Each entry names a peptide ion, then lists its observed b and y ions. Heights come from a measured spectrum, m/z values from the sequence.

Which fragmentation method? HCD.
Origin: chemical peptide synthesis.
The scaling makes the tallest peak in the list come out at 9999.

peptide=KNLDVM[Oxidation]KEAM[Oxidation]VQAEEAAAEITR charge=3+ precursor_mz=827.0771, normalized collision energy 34
175.119 / 9190 [y1], 243.145 / 637 [b2], 276.167 / 1208 [y2], 356.229 / 1083 [b3], 389.251 / 2456 [y3],
471.256 / 1712 [b4], 518.293 / 1430 [y4], 570.325 / 1397 [b5], 589.330 / 3552 [y5], 660.367 / 3878 [y6],
717.360 / 1101 [b6], 731.405 / 6080 [y7], 860.447 / 6681 [y8], 989.490 / 6959 [y9], 1060.527 / 9999 [y10],
1188.585 / 4315 [y11]

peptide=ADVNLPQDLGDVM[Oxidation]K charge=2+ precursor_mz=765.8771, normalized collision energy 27
147.113 / 114 [y1], 187.071 / 171 [b2], 286.140 / 502 [b3], 294.148 / 233 [y2], 393.217 / 261 [y3],
400.183 / 1549 [b4], 508.244 / 136 [y4], 509.747 / 1532 [y9(2+)], 513.267 / 2106 [b5], 565.265 / 713 [y5],
566.289 / 311 [y10(2+)], 610.320 / 69 [b6], 623.311 / 85 [y11(2+)], 672.845 / 85 [y12(2+)], 678.349 / 407 [y6],
793.376 / 457 [y7], 853.405 / 70 [b8], 921.435 / 261 [y8], 966.489 / 106 [b9], 1018.487 / 9999 [y9],
1131.571 / 654 [y10], 1245.614 / 507 [y11]

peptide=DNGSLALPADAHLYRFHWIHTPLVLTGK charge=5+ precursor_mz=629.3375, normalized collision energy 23
147.113 / 294 [y1], 204.134 / 135 [y2], 230.077 / 2514 [b2], 287.099 / 864 [b3], 364.239 / 972 [y7(2+)],
374.131 / 662 [b4], 414.763 / 209 [y8(2+)], 418.266 / 129 [y4], 487.215 / 229 [b5], 517.334 / 145 [y5],
532.271 / 131 [b15(3+)], 558.252 / 429 [b6], 671.336 / 194 [b7], 727.471 / 799 [y7], 730.409 / 479 [y18(3+)],
768.752 / 608 [y19(3+)], 772.387 / 393 [b20(3+)], 792.431 / 628 [y20(3+)], 824.781 / 9999 [y21(3+)], 862.476 / 1649 [y22(3+)],
886.155 / 1660 [y23(3+)]

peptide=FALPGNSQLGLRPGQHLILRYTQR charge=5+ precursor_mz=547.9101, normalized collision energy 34
175.119 / 1169 [y1], 219.113 / 6757 [b2], 303.178 / 60 [y2], 332.197 / 650 [b3], 362.198 / 63 [y5(2+)],
400.572 / 207 [y9(3+)], 404.225 / 79 [y3], 418.741 / 175 [y6(2+)], 429.250 / 62 [b4], 462.265 / 272 [y11(3+)],
475.283 / 854 [y7(2+)], 486.271 / 179 [b5], 494.616 / 304 [y12(3+)], 531.825 / 677 [y8(2+)], 546.650 / 286 [y13(3+)],
567.289 / 351 [y4], 584.344 / 335 [y14(3+)], 600.354 / 344 [y9(2+)], 603.352 / 5180 [y15(3+)], 641.046 / 3984 [y16(3+)],
664.383 / 59 [y10(2+)], 676.378 / 164 [b13(2+)], 683.732 / 1682 [y17(3+)], 692.894 / 113 [y11(2+)], 712.743 / 2993 [y18(3+)],
741.420 / 1682 [y12(2+)], 750.757 / 3254 [y19(3+)], 769.765 / 9999 [y20(3+)], 802.116 / 1127 [y21(3+)]

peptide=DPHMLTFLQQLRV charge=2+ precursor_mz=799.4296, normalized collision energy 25
213.087 / 19 [b2], 274.187 / 235 [y2], 350.146 / 375 [b3], 387.271 / 125 [y3], 481.186 / 349 [b4],
515.330 / 189 [y4], 594.270 / 269 [b5], 624.860 / 23 [y10(2+)], 643.389 / 269 [y5], 693.390 / 7255 [y11(2+)],
695.318 / 147 [b6], 740.890 / 401 [b12(2+)], 741.916 / 9999 [y12(2+)], 756.473 / 283 [y6], 842.387 / 66 [b7],
903.541 / 332 [y7], 955.471 / 94 [b8], 1004.589 / 575 [y8], 1083.529 / 48 [b9], 1117.673 / 587 [y9],
1211.588 / 21 [b10], 1248.713 / 371 [y10], 1324.672 / 38 [b11], 1385.772 / 24 [y11]

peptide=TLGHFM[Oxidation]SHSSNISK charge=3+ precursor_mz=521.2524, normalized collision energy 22
147.113 / 332 [y1], 215.139 / 1211 [b2], 234.145 / 186 [y2], 272.160 / 80 [b3], 409.219 / 280 [b4],
464.211 / 378 [b8(2+)], 503.735 / 76 [y9(2+)], 577.269 / 735 [y10(2+)], 608.264 / 293 [b11(2+)], 635.336 / 472 [y6],
645.798 / 887 [y11(2+)], 664.806 / 591 [b12(2+)], 674.309 / 9999 [y12(2+)], 708.322 / 771 [b13(2+)], 730.851 / 214 [y13(2+)],
859.427 / 73 [y8], 1153.531 / 79 [y10]

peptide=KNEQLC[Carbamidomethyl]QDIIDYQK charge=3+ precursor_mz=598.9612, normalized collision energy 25
147.113 / 439 [y1], 243.145 / 233 [b2], 250.627 / 69 [b4(2+)], 275.171 / 388 [y2], 307.169 / 450 [b5(2+)],
333.676 / 625 [y5(2+)], 372.188 / 494 [b3], 387.184 / 530 [b6(2+)], 390.219 / 348 [y6(2+)], 438.235 / 1201 [y3],
447.732 / 69 [y7(2+)], 451.213 / 392 [b7(2+)], 500.246 / 1709 [b4], 508.727 / 2502 [b8(2+)], 511.761 / 274 [y8(2+)],
553.262 / 4087 [y4], 565.269 / 768 [b9(2+)], 591.777 / 1526 [y9(2+)], 613.330 / 4768 [b5], 621.811 / 119 [b10(2+)],
648.319 / 352 [y10(2+)], 666.346 / 9999 [y5], 712.348 / 95 [y11(2+)], 773.361 / 2247 [b6], 779.430 / 3027 [y6],
894.457 / 4184 [y7], 901.420 / 529 [b7], 1016.447 / 3945 [b8], 1022.515 / 1632 [y8], 1129.531 / 840 [b9],
1182.546 / 231 [y9]

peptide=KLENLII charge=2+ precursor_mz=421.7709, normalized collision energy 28
132.102 / 4426 [y1], 242.186 / 176 [b2], 245.186 / 666 [y2], 299.682 / 45 [b5(2+)], 371.229 / 415 [b3],
485.272 / 2392 [b4], 598.356 / 9999 [b5], 711.440 / 2544 [b6]

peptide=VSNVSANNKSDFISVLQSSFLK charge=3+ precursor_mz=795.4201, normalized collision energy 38
147.113 / 7001 [y1], 187.108 / 5732 [b2], 260.197 / 3855 [y2], 301.151 / 9608 [b3], 355.198 / 1750 [y6(2+)],
400.219 / 1410 [b4], 407.265 / 3581 [y3], 494.297 / 3833 [y4], 581.329 / 8651 [y5], 709.388 / 5468 [y6],
822.472 / 9999 [y7], 921.540 / 3159 [y8], 1008.572 / 9042 [y9], 1116.528 / 2229 [b11], 1121.656 / 1549 [y10],
1268.725 / 1156 [y11], 1383.752 / 1482 [y12], 1470.784 / 1681 [y13]

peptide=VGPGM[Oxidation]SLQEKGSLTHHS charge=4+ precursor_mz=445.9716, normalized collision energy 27
106.050 / 737 [y1], 157.097 / 3232 [b2], 241.111 / 560 [y4(2+)], 243.109 / 4792 [y2], 297.653 / 181 [y5(2+)],
311.171 / 679 [b4], 369.680 / 644 [y7(2+)], 375.188 / 184 [y10(3+)], 380.168 / 2243 [y3], 433.728 / 1091 [y8(2+)],
441.893 / 480 [y12(3+)], 458.207 / 562 [b5], 481.215 / 2766 [y4], 490.905 / 205 [y13(3+)], 498.249 / 2307 [y9(2+)],
509.912 / 1147 [y14(3+)], 522.263 / 659 [b10(2+)], 542.263 / 9999 [y15(3+)], 545.239 / 1672 [b6], 559.279 / 222 [b16(3+)],
561.270 / 8246 [y16(3+)], 562.278 / 4668 [y10(2+)], 594.290 / 1100 [b12(2+)], 618.820 / 1504 [y11(2+)], 662.336 / 4658 [y12(2+)],
681.331 / 759 [y6], 735.854 / 689 [y13(2+)], 738.353 / 2973 [y7], 764.365 / 4948 [y14(2+)], 866.448 / 875 [y8],
995.490 / 190 [y9]

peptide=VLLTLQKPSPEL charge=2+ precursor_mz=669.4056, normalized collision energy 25
132.102 / 277 [y1], 213.160 / 9999 [b2], 261.145 / 69 [y2], 326.244 / 3205 [b3], 358.197 / 3410 [y3],
427.292 / 3139 [b4], 445.229 / 277 [y4], 456.263 / 957 [y8(2+)], 506.787 / 576 [y9(2+)], 540.376 / 1498 [b5],
542.282 / 2695 [y5], 563.329 / 5131 [y10(2+)], 603.858 / 1411 [b11(2+)], 619.871 / 937 [y11(2+)], 668.434 / 1194 [b6],
670.377 / 3982 [y6], 796.529 / 779 [b7], 798.436 / 6982 [y7], 911.520 / 5703 [y8], 980.614 / 1938 [b9],
1012.567 / 9618 [y9], 1125.651 / 6703 [y10], 1206.709 / 330 [b11], 1238.735 / 293 [y11]

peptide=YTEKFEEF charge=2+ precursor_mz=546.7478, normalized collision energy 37
166.086 / 9999 [y1], 265.118 / 1020 [b2], 295.129 / 622 [y2], 669.324 / 845 [b5], 699.335 / 1318 [y5],
828.377 / 669 [y6], 929.425 / 622 [y7]

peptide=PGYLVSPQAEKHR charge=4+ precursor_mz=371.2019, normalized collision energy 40
155.081 / 7504 [b2], 175.119 / 9999 [y1], 312.178 / 2641 [y2], 318.145 / 9335 [b3], 431.229 / 3496 [b4],
433.236 / 1803 [y7(2+)], 440.273 / 1969 [y3], 530.297 / 1047 [b5], 569.315 / 1921 [y4], 640.353 / 4502 [y5],
768.411 / 3230 [y6]